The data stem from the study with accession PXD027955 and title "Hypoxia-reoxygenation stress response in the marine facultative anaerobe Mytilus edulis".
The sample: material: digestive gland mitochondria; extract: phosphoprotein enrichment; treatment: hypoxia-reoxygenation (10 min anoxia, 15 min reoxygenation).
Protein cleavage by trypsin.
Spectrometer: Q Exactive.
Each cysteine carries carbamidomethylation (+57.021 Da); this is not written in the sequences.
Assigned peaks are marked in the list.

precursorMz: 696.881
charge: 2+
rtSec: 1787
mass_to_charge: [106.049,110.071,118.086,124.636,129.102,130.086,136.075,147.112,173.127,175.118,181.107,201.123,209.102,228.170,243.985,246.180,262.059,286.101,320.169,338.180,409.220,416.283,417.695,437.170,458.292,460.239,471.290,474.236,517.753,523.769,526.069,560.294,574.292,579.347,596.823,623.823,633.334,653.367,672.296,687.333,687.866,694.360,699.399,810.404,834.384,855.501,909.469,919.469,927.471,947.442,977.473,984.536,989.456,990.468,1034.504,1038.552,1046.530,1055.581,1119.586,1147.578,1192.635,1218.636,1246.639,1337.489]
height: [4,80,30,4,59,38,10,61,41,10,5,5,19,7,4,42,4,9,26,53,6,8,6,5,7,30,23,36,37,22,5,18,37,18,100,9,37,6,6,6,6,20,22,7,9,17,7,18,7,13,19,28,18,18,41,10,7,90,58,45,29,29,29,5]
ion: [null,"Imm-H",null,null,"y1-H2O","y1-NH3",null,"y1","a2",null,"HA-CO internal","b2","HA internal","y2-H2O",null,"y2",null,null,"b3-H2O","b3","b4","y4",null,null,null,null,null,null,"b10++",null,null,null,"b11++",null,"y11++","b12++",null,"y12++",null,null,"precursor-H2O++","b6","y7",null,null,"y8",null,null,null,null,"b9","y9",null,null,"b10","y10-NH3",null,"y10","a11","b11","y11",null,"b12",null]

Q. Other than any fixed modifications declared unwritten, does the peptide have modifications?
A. Nope.

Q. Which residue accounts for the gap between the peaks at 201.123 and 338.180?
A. Taking the difference yields 137.057, in agreement with histidine (H), residue mass 137.059.

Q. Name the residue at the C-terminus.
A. K, that is, lysine.

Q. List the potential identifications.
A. SIHAERPGEGIVK (confidence 99%)

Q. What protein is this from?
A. UspA domain-containing protein (MEDL_14608, A0A8S3QYF4), residues 102 to 114.

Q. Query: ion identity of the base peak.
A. You are looking at y11++ at m/z 596.823, which corresponds to the last 11 residues (HAERPGEGIVK), charge 2+.